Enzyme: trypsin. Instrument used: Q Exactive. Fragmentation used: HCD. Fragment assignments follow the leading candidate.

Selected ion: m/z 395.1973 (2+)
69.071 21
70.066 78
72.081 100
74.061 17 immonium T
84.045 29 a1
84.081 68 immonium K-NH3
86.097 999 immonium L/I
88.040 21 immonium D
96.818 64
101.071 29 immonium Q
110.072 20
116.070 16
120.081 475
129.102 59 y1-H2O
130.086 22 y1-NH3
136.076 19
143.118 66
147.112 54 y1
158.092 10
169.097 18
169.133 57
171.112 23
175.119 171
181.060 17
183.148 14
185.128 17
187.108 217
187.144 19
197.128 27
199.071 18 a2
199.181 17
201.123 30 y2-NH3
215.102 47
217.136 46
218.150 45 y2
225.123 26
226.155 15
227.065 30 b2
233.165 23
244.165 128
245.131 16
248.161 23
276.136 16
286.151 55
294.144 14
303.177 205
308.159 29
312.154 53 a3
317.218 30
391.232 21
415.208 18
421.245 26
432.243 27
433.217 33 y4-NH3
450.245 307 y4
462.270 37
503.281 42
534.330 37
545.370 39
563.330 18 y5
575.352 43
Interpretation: (-17.03)-QDLMTAK (80%); else something else (20%)
Measured neutral mass: 788.380 Da